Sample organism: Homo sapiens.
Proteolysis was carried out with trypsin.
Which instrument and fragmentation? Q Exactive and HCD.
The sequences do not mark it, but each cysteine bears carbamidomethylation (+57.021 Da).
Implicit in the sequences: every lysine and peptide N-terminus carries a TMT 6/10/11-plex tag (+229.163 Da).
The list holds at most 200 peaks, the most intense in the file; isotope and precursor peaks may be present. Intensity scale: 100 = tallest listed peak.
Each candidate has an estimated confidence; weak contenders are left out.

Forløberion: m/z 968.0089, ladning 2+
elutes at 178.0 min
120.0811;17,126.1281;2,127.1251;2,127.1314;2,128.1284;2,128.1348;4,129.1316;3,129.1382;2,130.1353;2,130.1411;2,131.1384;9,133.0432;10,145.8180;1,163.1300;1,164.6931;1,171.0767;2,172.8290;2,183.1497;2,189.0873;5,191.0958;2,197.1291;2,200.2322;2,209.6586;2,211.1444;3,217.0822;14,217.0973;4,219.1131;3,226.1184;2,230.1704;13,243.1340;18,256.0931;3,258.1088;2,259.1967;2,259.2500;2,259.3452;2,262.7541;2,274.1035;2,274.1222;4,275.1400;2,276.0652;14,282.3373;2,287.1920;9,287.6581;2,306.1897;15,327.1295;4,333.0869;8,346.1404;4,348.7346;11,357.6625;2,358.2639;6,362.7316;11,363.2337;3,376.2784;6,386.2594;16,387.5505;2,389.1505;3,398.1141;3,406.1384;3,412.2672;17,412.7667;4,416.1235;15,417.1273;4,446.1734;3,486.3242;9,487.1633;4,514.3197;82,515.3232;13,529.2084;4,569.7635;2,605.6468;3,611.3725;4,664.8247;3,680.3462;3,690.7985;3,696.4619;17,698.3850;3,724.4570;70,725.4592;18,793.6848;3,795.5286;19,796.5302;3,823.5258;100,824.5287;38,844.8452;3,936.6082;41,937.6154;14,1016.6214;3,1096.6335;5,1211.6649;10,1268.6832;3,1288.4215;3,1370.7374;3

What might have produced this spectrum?
GVQPLVICDGTAFSEL (high, 99%)

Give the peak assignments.
120.0811 imm. F; 126.1281 reporter ion; 127.1251 reporter ion; 127.1314 reporter ion; 128.1284 reporter ion; 128.1348 reporter ion; 129.1316 reporter ion; 129.1382 reporter ion; 130.1353 reporter ion; 130.1411 reporter ion; 131.1384 reporter ion; 133.0432 imm. C(cam); 183.1497 int PL-CO; 189.0873 int SE-CO; 211.1444 int PL; 217.0822 int SE; 219.1131 int AF; 226.1184 int QP; 230.1704 tag ion; 243.1340 y2-H2O; 256.0931 int DGT-H2O; 259.1967 a1; 274.1035 int DGT; 274.1222 int IC; 276.0652 int CD; 287.1920 b1; 333.0869 int CDG; 358.2639 a2; 386.2594 b2; 389.1505 int ICD; 446.1734 int ICDG; 486.3242 a3; 514.3197 b3; 515.3232 b3 M+1; 611.3725 b4; 696.4619 a5; 724.4570 b5; 725.4592 b5 M+1; 795.5286 a6; 796.5302 a6 M+1; 823.5258 b6; 824.5287 b6 M+1; 936.6082 b7; 937.6154 b7 M+1; 1096.6335 b8; 1211.6649 b9; 1268.6832 b10